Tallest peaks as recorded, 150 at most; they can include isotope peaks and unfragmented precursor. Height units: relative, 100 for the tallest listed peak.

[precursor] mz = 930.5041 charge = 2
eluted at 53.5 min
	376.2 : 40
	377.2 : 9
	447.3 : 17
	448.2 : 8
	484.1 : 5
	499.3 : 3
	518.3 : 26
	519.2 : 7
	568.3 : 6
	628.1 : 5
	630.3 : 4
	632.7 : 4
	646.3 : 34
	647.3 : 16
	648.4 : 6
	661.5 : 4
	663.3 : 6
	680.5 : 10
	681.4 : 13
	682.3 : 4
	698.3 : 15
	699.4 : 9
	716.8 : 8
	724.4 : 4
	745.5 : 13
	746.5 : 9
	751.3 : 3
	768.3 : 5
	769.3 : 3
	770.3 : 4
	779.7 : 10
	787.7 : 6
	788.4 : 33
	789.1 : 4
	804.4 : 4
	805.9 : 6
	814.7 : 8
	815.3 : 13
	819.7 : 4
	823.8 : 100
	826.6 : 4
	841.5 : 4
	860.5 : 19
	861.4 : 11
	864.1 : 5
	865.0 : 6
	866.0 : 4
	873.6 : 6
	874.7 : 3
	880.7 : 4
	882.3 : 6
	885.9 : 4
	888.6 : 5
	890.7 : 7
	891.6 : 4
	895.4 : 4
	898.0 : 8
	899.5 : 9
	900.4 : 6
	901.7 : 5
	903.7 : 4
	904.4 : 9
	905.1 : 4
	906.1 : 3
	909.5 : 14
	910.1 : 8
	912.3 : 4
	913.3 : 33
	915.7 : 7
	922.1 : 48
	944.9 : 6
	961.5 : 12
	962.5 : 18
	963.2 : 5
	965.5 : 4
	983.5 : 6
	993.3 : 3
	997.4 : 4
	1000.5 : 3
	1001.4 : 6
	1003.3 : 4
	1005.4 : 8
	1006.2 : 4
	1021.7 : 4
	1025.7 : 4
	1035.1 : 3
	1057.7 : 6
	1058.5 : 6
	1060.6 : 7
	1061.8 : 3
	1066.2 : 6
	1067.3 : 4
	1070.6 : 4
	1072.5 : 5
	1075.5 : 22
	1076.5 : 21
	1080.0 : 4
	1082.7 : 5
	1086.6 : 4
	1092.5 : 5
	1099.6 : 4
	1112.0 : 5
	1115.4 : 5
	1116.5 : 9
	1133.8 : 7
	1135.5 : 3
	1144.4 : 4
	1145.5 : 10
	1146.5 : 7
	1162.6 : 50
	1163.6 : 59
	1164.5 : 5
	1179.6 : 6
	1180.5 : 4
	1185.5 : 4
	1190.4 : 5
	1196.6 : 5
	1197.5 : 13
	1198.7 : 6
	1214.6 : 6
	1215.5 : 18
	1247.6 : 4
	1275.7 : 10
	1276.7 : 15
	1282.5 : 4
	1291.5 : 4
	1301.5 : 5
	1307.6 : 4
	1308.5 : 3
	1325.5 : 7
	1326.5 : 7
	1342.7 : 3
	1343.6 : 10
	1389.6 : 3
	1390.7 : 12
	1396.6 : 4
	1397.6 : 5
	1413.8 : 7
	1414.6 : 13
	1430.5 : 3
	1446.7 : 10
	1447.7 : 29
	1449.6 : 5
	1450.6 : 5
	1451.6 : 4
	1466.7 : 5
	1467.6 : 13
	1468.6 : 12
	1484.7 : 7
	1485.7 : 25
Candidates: {"TIAQGNLSNTDVQAAK(tmt)": "99%"}
PTMs: a TMT 6/10/11-plex tag on K16
Chemical formula: C75[13C]4H135N22[15N]O28
Calculated monoisotopic mass: 1858.9951 Da
Mass error: -0.8 ppm
Share of listed intensity explained: 42%
Bonds covered: 13 of 15
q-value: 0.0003
Observed mass: 1858.994 Da
Residues whose order the peaks leave open: T1-I2, G5-N6
Fragment matches:
| m/z | ion |
|---|---|
| 376.2 | y1 |
| 447.3 | y2 |
| 518.3 | y3 |
| 646.3 | y4 |
| 745.5 | y5 |
| 860.5 | y6 |
| 961.5 | y7 |
| 1075.5 | y8 |
| 1162.6 | y9 |
| 1275.7 | y10 |
| 1446.7 | y12 |
| 788.4 | y13++ |
| 823.8 | y14++ |
| 698.3 | b7 |
| 899.5 | b9 |
| 1000.5 | b10 |
| 1115.4 | b11 |
| 1214.6 | b12 |
| 1484.7 | b15 |
| 1058.5 | y8-NH3 |
| 568.3 | b6-NH3 |
| 681.4 | b7-NH3 |
| 768.3 | b8-NH3 |
| 983.5 | b10-NH3 |
| 1196.6 | b12-H2O |
| 1197.5 | b12-NH3 |
| 1325.5 | b13-NH3 |
| 1396.6 | b14-NH3 |
| 1466.7 | b15-H2O |
| 1467.6 | b15-NH3 |
| 377.2 | y1 isotope |
| 519.2 | y3 isotope |
| 647.3 | y4 isotope |
| 682.3 | b7-NH3 isotope |
| 861.4 | y6 isotope |
| 900.4 | b9 isotope |
| 1198.7 | b12-NH3 isotope |
| 1326.5 | b13-NH3 isotope |
| 1468.6 | b15-NH3 isotope |

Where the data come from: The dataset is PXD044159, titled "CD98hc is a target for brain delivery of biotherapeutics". Species: Homo sapiens. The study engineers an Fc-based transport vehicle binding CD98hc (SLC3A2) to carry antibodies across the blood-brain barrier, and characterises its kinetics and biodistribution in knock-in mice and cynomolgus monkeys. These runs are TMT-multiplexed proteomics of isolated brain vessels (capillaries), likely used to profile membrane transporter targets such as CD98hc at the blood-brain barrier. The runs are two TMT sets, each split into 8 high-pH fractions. The digesting enzyme was trypsin. Instrument used: Orbitrap Fusion. Fragmentation used: CID. MS2 resolution: low (0.5 m/z tolerance).